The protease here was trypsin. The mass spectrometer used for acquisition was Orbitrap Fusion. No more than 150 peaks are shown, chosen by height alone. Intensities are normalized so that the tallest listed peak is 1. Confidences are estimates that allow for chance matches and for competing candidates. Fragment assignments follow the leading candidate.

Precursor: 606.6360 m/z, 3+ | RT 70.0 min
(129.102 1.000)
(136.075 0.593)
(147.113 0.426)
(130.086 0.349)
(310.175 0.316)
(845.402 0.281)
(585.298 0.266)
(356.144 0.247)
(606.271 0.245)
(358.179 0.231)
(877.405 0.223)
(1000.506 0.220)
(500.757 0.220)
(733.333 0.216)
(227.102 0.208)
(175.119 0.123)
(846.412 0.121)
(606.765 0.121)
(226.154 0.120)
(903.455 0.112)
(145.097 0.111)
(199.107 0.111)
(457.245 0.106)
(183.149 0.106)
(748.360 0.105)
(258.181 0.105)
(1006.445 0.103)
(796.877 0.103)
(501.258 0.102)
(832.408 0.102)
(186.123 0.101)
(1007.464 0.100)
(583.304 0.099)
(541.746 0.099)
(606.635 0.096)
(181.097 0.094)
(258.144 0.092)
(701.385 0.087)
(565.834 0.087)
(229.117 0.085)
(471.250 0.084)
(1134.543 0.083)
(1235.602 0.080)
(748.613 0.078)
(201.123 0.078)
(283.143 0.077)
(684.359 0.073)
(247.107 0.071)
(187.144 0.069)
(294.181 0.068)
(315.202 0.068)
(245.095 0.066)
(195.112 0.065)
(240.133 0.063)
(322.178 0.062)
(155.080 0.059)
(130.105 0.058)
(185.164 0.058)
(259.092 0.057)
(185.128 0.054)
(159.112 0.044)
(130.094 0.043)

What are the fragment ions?
147.113: y1 +K
310.175: y2 +Y
457.245: y3 +F
585.298: y5 +GA
748.360: y6 +Y
877.405: y7 +E
1006.445: y8 +E
1134.543: y9 +K
1235.602: y10 +T
796.877: y13++ +EEV
845.402: y14++ +P
226.154: b2 +KP
583.304: b5 +EEV
684.359: b6 +T
471.250: b8++ +KE
129.102: y1-H2O
130.086: y1-NH3
606.635: precursor+++
199.107: int. PE-CO
201.123: int. VT
227.102: int. PE
229.117: int. EV
240.133: int. KE-H2O
258.144: int. KE
259.092: int. EE
356.144: int. PEE
136.075: Y immonium
130.105: y1-H2O iso1

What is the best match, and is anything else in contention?
KPEEVTKEEYGAFYK
How sure: very strong

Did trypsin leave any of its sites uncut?
missed=1; after K7.

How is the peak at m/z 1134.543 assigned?
The ion observed at m/z 1134.543 is y9. It represents the last 9 residues (KEEYGAFYK), charge 1+.